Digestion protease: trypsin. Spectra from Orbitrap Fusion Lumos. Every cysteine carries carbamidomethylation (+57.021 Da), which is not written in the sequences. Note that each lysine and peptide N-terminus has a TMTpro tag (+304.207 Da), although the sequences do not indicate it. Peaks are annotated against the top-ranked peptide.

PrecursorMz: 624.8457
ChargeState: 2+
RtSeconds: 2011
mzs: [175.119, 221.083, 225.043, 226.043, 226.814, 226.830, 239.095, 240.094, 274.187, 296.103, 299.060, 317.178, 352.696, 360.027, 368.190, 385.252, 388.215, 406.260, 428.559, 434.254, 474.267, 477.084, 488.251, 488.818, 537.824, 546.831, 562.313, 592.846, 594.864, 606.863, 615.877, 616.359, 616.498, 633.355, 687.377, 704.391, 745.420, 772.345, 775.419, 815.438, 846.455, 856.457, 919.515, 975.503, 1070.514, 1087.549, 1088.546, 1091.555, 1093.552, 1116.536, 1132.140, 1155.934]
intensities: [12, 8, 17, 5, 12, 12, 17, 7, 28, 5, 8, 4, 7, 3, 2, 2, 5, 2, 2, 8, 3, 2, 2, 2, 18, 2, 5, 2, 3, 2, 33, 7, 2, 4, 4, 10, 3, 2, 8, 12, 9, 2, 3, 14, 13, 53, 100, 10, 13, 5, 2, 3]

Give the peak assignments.
y1 +R: 175.119
y2 +V: 274.187
y4 +AE: 474.267
y7 +AAA: 687.377
y8 +Q: 815.438
b1 +E: 434.254
b2 +Q: 562.313
b3 +A: 633.355
b4 +A: 704.391
b5 +A: 775.419
b6 +A: 846.455
b7 +E: 975.503
a1: 406.260

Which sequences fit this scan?
EQAAAAEVR
Confidence in the match: 0.99

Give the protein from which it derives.
Uncharacterized protein (Bd2024, Q6MLI5), residues 51 to 59.

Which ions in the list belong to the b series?
b1, b2, b3, b4, b5, b6 and b7.